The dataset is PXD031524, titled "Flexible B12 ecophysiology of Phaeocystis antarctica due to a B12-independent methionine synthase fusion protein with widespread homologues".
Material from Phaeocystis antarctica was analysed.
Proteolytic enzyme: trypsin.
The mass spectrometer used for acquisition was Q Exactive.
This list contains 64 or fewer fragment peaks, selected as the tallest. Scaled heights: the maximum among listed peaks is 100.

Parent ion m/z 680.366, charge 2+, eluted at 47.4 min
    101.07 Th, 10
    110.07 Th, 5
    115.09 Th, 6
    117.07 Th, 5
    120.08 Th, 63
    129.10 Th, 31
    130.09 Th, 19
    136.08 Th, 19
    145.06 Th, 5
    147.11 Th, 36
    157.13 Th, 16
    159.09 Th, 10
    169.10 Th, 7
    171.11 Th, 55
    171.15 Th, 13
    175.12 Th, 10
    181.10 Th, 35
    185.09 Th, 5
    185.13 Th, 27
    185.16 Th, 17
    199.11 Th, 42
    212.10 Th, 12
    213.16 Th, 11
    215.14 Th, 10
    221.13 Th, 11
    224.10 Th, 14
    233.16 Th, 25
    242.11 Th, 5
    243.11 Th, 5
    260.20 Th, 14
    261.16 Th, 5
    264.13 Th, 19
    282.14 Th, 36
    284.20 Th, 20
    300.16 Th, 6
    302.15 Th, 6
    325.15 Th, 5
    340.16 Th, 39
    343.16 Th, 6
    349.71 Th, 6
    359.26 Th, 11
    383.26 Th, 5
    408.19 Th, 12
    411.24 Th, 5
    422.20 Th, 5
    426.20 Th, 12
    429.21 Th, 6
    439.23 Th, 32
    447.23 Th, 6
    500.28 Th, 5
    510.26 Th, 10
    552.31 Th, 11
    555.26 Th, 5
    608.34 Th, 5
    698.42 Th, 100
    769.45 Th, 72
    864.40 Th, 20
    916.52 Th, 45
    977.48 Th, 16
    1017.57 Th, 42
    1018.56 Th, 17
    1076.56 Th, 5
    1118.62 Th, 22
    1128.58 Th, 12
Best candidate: GSPTTFAPNQVIK (99%)
PTMs: none | Formula: C61H98N16O19 | Theoretical neutral mass: 1358.7194 Da | Backbone bonds with an ion: 9 of 12 | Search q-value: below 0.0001 | Neutral mass: 1358.717 Da
Marked peaks: 101.07 immonium Q, 117.07 a2, 120.08 immonium F, 129.10 y1-18, 130.09 y1-17, 145.06 b2, 147.11 y1, 169.10 int(AP), 171.11 int(PT-28), 181.10 int(PT-18), 185.09 int(SP), 185.16 int(VI-28), 199.11 int(PT), 212.10 int(PN), 213.16 int(VI), 224.10 b3-18, 242.11 b3, 243.11 int(NQ), 260.20 y2, 282.14 int(PTT-18), 300.16 int(PTT), 325.15 b4-18, 340.16 int(PNQ), 343.16 b4, 349.71 y6(2+), 359.26 y3, 426.20 b5-18, 439.23 int(PNQV), 447.23 int(PTTF), 500.28 y9-18(2+), 552.31 int(PNQVI), 608.34 y11(2+), 698.42 y6, 769.45 y7, 916.52 y8, 1017.57 y9, 1118.62 y10